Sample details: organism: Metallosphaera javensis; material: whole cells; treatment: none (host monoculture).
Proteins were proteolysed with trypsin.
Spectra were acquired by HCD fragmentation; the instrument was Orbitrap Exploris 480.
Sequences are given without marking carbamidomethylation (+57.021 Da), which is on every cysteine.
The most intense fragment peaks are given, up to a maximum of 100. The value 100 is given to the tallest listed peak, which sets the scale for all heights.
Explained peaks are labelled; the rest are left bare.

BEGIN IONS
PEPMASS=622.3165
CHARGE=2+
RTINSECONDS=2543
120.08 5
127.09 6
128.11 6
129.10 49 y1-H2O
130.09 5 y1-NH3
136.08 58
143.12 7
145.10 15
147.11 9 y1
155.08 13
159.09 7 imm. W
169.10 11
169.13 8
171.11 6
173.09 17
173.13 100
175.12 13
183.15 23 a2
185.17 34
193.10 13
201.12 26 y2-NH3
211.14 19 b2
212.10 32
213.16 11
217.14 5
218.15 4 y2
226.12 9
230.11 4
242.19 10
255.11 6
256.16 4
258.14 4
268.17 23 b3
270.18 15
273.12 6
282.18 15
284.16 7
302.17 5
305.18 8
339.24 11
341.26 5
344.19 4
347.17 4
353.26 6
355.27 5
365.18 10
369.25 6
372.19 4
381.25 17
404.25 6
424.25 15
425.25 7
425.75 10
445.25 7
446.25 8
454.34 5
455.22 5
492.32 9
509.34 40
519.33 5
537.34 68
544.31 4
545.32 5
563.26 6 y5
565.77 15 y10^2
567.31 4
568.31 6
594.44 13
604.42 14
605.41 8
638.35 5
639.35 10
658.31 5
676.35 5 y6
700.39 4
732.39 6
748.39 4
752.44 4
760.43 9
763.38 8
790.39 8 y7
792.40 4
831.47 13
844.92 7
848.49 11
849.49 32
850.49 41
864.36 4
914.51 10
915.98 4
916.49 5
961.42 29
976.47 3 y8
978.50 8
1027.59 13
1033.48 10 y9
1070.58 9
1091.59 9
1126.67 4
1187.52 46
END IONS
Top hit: IPGWNINACAK [90%]
PTMs: only the fixed ones
Theoretical neutral mass: 1242.6179 Da
Matched intensity: 17%
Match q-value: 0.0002
Order taken from the database: N7-C9
Probable second peptide in the scan: ATGYPLAYVSAK [z=2] - b2 173.09, b3 230.11, y3 305.18, y4 404.25, y5 567.31, y6 638.35, y8 848.49